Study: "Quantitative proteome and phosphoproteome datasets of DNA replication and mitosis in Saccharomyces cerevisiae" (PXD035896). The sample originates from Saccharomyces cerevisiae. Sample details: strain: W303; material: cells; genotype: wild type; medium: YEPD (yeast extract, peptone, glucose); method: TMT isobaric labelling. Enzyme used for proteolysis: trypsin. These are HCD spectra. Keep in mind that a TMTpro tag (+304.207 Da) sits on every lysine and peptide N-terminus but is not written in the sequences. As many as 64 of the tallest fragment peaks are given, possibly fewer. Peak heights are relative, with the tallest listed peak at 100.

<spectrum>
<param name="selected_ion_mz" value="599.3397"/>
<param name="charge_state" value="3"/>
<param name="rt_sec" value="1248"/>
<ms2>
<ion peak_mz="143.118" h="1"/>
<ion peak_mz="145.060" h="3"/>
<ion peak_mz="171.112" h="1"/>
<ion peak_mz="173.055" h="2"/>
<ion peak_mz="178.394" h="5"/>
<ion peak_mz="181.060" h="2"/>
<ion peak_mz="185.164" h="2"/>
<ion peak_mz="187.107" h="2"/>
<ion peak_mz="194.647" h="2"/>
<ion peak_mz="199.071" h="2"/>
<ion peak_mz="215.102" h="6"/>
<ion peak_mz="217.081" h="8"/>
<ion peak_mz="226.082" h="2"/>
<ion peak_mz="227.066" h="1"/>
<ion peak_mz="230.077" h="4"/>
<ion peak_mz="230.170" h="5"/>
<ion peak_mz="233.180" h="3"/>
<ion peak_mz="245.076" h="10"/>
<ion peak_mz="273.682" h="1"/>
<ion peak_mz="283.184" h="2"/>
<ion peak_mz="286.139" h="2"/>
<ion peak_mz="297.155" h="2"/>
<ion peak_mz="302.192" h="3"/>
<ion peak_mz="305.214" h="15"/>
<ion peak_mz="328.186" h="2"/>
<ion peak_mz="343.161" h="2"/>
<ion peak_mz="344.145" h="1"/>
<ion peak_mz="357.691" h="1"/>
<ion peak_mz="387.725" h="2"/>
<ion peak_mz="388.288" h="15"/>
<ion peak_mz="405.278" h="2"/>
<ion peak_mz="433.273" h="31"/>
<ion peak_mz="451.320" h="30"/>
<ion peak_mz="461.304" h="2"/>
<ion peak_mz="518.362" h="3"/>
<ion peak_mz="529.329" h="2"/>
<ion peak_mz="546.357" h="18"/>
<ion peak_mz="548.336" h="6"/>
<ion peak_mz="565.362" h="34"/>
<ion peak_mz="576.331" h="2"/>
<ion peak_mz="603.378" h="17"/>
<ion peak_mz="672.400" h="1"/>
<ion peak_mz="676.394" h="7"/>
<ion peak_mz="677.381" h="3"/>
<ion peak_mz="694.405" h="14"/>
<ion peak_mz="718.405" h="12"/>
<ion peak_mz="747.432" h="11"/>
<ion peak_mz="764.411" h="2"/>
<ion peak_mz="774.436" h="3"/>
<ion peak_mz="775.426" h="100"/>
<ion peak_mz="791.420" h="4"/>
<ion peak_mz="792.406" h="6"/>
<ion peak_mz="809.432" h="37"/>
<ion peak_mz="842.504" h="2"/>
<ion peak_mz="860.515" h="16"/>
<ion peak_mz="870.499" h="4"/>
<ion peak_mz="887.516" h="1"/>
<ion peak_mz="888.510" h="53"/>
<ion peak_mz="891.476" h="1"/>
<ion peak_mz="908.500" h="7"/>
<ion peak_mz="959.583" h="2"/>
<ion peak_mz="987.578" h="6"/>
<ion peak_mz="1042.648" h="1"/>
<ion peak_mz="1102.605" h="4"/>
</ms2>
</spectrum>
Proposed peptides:
- QLGN[Deamidated]GLVDENK: 0.99
Modifications: deamidation on N4; Molecular formula: C65[13C]14H132N16[15N]4O26; Calculated mass: 1794.9973 Da; Precursor error: -0.0 ppm; Intensity explained: 89%; Cleavages seen: 10 of 10; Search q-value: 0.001; Source protein: Nucleoporin NUP60 (NUP60, P39705); Taxon: Saccharomyces cerevisiae; Precursor neutral mass: 1794.997 Da; Order not shown by the fragments: none
Peaks accounted for: y1+ at 451.320 | y2+ at 565.362 | y2++ at 283.184 | y3+ at 694.405 | y4+ at 809.432 | y5+ at 908.500 | b1+ at 433.273 | b2+ at 546.357 | b3+ at 603.378 | b4+ at 718.405 | b5+ at 775.426 | b6+ at 888.510 | b7+ at 987.578 | b8+ at 1102.605 | y2-NH3+ at 548.336 | y3-H2O+ at 676.394 | y3-NH3+ at 677.381 | y4-H2O+ at 791.420 | y4-NH3+ at 792.406 | y5-NH3+ at 891.476 | b2-NH3+ at 529.329 | b6-H2O+ at 870.499 | a1+ at 405.278 | a2+ at 518.362 | a5+ at 747.432 | a6+ at 860.515 | a7+ at 959.583 | internal-LG-CO at 143.118 | internal-GN[Deamidated]-CO at 145.060 | internal-LG at 171.112 | internal-GN[Deamidated] at 173.055 | internal-VD-CO at 187.107 | internal-VD at 215.102 | internal-DE-CO at 217.081 | internal-DE-H2O at 227.066 | internal-GN[Deamidated]G at 230.077 | internal-DE at 245.076 | internal-LGN[Deamidated] at 286.139 | internal-LVD at 328.186 | internal-LGN[Deamidated]G at 343.161 | internal-VDE at 344.145 | whole tag at 305.214